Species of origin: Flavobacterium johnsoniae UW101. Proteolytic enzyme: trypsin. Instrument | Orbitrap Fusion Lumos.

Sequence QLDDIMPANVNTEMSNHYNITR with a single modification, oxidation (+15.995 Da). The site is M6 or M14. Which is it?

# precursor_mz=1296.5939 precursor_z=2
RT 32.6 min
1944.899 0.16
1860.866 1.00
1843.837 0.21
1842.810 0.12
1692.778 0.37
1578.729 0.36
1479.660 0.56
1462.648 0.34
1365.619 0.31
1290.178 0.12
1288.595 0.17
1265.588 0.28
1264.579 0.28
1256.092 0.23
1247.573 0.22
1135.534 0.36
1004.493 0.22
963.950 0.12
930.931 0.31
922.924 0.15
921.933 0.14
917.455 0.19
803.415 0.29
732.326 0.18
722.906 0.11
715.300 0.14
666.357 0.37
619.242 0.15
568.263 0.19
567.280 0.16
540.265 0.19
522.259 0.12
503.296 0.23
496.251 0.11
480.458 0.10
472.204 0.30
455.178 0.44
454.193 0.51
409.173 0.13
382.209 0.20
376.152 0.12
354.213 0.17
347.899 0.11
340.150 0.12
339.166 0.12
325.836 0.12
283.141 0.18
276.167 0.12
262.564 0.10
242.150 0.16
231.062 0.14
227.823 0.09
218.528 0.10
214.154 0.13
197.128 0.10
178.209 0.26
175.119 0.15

The site is M6, that is, QLDDIM(ox)PANVNTEMSNHYNITR. y12 at 1479.660, y14 at 1692.778 and y16 at 1860.866 can be explained by M6 but not by M14.

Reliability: almost certain
Peak identities:
ion	m/z
y1	175.12
y2	276.17
y4	503.30
y5	666.36
y6	803.42
y7	917.46
y8	1004.49
y9	1135.53
y10	1264.58
y11	1365.62
y12	1479.66
y13	1578.73
y14	1692.78
y16	1860.87
y16²⁺	930.93
b2	242.15
b4	472.20
b6	732.33
y12-NH3	1462.65
y16-NH3	1843.84
y16-H2O²⁺	921.93
b3-H2O	339.17
b3-NH3	340.15
b4-H2O	454.19
b4-NH3	455.18
b5-H2O	567.28
b5-NH3	568.26
b6-NH3	715.30
a2	214.15
internal DD	231.06
internal PAN	283.14
internal DIM(ox)	376.15
internal PANV	382.21
internal PANVN	496.25
y10+i	1265.59